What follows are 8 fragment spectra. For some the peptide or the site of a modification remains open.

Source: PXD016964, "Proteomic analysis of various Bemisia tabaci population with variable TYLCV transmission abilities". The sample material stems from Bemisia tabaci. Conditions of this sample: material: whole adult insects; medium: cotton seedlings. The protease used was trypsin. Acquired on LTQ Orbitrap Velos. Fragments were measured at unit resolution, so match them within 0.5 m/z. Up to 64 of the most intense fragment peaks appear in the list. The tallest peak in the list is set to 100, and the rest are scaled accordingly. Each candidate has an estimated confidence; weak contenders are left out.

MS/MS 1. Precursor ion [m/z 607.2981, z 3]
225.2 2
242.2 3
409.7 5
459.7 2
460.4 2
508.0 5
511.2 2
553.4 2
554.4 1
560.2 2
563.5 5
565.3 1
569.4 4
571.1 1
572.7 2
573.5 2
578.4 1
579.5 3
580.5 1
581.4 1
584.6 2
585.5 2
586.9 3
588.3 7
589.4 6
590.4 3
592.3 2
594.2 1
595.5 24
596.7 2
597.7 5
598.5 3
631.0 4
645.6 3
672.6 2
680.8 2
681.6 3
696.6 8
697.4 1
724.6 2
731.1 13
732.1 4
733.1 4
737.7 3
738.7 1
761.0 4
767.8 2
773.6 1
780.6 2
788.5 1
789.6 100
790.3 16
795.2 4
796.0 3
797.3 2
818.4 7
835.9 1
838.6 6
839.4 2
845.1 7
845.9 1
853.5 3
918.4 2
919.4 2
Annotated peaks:
242.2,b2
579.5,y5
580.5,y5 13C
592.3,b10 2+
631.0,y11 2+
696.6,y12 2+
761.0,y13 2+
789.6,y14 2+
853.5,y15 2+
What it could be:
1. LQGEMMDLQHGSVFVK picked at isotope +1 - 90%
Modifications: none
Calculated monoisotopic mass: 1817.8804 Da
Backbone bonds with an ion: 7 of 15
Measured neutral mass: 1818.872 Da (M+1 peak)

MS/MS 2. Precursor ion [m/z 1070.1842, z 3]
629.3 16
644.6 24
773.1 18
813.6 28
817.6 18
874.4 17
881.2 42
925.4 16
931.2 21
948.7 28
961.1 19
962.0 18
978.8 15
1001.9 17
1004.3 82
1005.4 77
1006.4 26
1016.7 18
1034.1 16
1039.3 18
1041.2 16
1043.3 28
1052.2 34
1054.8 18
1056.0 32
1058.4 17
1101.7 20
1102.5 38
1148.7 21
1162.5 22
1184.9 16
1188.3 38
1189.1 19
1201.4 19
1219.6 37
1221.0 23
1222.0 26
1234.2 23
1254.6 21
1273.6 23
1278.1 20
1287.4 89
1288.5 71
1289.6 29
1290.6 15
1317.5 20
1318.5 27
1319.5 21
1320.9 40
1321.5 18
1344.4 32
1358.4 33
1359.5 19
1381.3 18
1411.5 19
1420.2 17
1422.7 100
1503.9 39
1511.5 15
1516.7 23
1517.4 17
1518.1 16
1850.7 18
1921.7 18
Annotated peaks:
817.6,b18 2+
925.4,b20 2+
961.1,b21 2+
1004.3,y8
1102.5,b24 2+
1273.6,b14-H2O
1287.4,y11
1288.5,y11 13C
1358.4,y12
1359.5,y12 13C
1420.2,y28 2+
1517.4,b31 2+
What it could be:
1. ALALGASTAM(ox)MGSLLAGTSEAPGEYFFSDGIR picked at isotope +1 - 30%
2. ALALGASTAMM(ox)GSLLAGTSEAPGEYFFSDGIR picked at isotope +1 - 25%
3. none of these - 45%
Same sequence; the site is what is uncertain.
Measured neutral mass: 3207.531 Da (M+1 peak)

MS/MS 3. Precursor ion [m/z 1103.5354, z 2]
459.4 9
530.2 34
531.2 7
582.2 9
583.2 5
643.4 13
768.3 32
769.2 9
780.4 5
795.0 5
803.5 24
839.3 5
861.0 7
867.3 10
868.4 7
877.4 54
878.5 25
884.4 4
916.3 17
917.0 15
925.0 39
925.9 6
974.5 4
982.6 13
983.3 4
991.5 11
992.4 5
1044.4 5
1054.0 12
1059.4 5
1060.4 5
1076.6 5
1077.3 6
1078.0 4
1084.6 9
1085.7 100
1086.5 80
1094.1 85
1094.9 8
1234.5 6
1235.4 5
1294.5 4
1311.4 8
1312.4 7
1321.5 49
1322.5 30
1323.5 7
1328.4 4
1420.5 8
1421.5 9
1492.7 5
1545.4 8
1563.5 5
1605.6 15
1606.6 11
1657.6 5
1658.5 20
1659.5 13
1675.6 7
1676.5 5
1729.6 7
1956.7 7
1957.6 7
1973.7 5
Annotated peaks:
459.4,y4
530.2,y5
531.2,y5 13C
582.2,b5-H2O
643.4,y6
768.3,b7-NH3
769.2,b7-NH3 13C
780.4,y7
803.5,y15 2+
861.0,y16 2+
867.3,b8-NH3
868.4,b8-NH3 13C
877.4,y8
878.5,y8 13C
884.4,b8
925.0,y17 2+
974.5,y9-NH3
982.6,y18 2+
991.5,y9
992.4,y9 13C
1094.1,prec-H2O 2+
1234.5,y11
1235.4,y11 13C
1311.4,b12-NH3
1312.4,b12-NH3 13C
1321.5,y12
1322.5,y12 13C
1420.5,y13
1421.5,y13 13C
1605.6,y15
1606.6,y15 13C
1657.6,b15-H2O
1675.6,b15
1676.5,b15 13C
1956.7,b18-NH3
1957.6,b18-NH3 13C
What it could be:
1. QIDQDNAVSENNPHIANIGR picked at isotope +1 - 95%
Modifications: none
Calculated monoisotopic mass: 2204.0570 Da
Backbone bonds with an ion: 13 of 19
Measured neutral mass: 2205.056 Da (M+1 peak)

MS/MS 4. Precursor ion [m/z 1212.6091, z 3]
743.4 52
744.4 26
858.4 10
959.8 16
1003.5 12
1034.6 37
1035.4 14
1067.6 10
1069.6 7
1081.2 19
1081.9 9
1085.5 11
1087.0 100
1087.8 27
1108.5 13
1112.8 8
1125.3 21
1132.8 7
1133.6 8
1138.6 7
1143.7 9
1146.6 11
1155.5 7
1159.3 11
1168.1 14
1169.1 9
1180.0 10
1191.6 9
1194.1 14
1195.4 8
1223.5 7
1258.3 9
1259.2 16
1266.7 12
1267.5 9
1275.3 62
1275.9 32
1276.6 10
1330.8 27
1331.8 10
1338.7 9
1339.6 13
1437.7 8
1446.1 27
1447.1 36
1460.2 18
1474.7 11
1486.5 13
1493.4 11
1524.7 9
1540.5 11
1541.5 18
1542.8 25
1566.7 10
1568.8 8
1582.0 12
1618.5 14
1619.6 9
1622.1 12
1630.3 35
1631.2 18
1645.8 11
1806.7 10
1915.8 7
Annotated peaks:
743.4,y7
744.4,y7 13C
1034.6,y18 2+
1067.6,b9-H2O
1085.5,b9
1125.3,y30 3+
1266.7,y23-H2O 2+
1275.3,y23 2+
1338.7,b12
1339.6,y24 2+
1437.7,b25-H2O 2+
1447.1,b25 2+
1460.2,y26 2+
1524.7,y27 2+ or b27 2+
1566.7,b14
1582.0,y28 2+
1630.3,y29 2+
1645.8,b29 2+
What it could be:
1. C(mmts)IIPNELKQPGVIDSHLVM(ox)HQLTC(mmts)NGVLEGIR picked at isotope +1 - 45%
2. C(mmts)IIPNELKQPGVIDSHLVM(ox)HQLTC(mmts)N(deam)GVLEGIR - 45%
Deamidation and a 13C precursor both add about 1 Da.
Measured neutral mass: 3634.805 Da (M+1 peak)

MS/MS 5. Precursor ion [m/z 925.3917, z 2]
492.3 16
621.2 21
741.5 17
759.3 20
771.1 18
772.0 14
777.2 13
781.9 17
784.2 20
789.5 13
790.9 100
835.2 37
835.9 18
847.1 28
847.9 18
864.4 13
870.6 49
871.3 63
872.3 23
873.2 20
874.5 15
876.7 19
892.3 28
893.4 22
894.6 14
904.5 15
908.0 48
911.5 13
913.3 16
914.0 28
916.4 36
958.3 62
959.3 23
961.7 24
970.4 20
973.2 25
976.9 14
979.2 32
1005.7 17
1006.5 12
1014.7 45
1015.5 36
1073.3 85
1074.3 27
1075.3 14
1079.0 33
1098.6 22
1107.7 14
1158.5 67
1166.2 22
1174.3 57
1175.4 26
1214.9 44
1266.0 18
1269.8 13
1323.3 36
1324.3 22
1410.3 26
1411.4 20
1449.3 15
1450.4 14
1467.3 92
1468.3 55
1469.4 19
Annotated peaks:
621.2,y5
759.3,b8-H2O
777.2,b8
784.2,y6
790.9,y14 2+
871.3,y7
872.3,y7 13C
892.3,b9
916.4,prec-H2O 2+
958.3,y8
959.3,y8 13C
979.2,b10
1073.3,y9
1074.3,y9 13C
1174.3,y10
1175.4,y10 13C
1323.3,y11
1324.3,y11 13C
1410.3,y12
1411.4,y12 13C
1467.3,y13
1468.3,y13 13C
What it could be:
1. VGLIGSC(mmts)TN(deam)SSYEDMAR - 99%
Modifications: methylthio (MMTS) blocking on C7 and deamidation on N9
Calculated monoisotopic mass: 1848.7692 Da
Backbone bonds with an ion: 10 of 16
Measured neutral mass: 1848.769 Da

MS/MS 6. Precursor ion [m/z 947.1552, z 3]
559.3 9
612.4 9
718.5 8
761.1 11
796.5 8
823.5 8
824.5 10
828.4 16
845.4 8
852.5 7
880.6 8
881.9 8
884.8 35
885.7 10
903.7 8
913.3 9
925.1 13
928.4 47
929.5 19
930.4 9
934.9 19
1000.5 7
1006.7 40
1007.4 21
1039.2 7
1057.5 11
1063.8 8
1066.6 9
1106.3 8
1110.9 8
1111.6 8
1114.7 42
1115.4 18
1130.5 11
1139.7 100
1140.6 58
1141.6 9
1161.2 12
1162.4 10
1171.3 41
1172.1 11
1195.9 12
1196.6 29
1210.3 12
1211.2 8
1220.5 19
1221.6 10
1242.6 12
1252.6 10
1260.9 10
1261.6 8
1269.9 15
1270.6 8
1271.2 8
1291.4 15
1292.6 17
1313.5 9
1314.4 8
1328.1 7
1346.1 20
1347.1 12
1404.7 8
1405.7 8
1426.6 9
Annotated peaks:
612.4,b6
828.4,b8
913.3,y17 2+
928.4,y9
929.5,y9 13C
1006.7,y18 2+
1114.7,y20 2+
1171.3,y21 2+
1242.6,y11
1292.6,y23 2+
1313.5,y12
1328.1,y24 2+
1426.6,y13
What it could be:
1. ALADKITDWSNVVLAYEPVWAIGTGK + a sodium ion in place of a proton (+21.982 Da) (site open) - 90%
Measured neutral mass: 2838.444 Da

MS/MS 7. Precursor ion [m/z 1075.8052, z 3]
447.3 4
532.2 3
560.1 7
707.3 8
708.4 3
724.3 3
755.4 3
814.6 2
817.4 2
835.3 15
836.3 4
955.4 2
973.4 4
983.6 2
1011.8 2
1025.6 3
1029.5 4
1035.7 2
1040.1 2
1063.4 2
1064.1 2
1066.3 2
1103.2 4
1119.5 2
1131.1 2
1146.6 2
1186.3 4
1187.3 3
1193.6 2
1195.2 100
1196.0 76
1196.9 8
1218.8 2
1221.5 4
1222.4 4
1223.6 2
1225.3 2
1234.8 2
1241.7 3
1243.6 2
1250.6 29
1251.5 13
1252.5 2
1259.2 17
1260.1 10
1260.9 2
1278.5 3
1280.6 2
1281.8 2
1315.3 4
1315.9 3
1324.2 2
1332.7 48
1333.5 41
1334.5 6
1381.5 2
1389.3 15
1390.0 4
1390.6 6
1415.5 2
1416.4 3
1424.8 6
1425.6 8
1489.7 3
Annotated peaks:
560.1,b5
707.3,b6
708.4,b6 13C
755.4,y6
835.3,b7
955.4,y8
1221.5,y10
1222.4,y10 13C
1390.6,y24 2+
1425.6,y25 2+
What it could be:
1. C(mmts)PEALFQPSFLGMESC(triox)GIHETVYNSIMK - 20%
2. C(mmts)PEALFQPSFLGM(ox)EAC(mmts)GIHETTYNSIMK - 15%
3. none of these - 65%
Different peptides fit this precursor.
Measured neutral mass: 3224.394 Da

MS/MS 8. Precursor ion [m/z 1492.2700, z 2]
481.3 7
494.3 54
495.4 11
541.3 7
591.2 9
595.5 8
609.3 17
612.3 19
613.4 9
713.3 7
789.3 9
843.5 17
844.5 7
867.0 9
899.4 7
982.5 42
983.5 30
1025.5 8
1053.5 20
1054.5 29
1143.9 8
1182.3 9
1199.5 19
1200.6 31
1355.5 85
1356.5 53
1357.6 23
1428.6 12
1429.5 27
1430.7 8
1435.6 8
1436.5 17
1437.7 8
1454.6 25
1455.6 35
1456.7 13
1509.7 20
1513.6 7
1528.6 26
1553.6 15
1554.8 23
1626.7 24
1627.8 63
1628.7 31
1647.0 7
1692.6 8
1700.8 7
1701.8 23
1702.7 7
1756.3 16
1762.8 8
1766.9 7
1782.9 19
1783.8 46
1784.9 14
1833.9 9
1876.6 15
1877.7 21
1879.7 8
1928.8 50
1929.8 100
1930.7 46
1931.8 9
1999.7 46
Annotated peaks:
494.3,y4
495.4,y4 13C
541.3,b5
591.2,y5-H2O
595.5,b6-NH3
609.3,y5
612.3,b6
613.4,b6 13C
843.5,y7
844.5,y7 13C
982.5,b10
983.5,b10 13C
1025.5,a11
1053.5,b11
1182.3,y10-NH3
1199.5,y10
1355.5,y12
1356.5,y12 13C
1428.6,b14
1436.5,y13-H2O
1454.6,y13
1509.7,b15-H2O
1553.6,y14
1626.7,b16
1700.8,y15
1782.9,b18
1879.7,b19-NH3
1928.8,y17
1999.7,y18
What it could be:
1. KVIISAPSADAPMFVVGVNLEAYDPSYK picked at isotope +2 - 70%
2. KVIISAPSADAPMFVVGVN(deam)LEAYDPSYK picked at isotope +1 - 15%
Deamidation and a 13C precursor both add about 1 Da.
Measured neutral mass: 2982.525 Da (M+2 peak)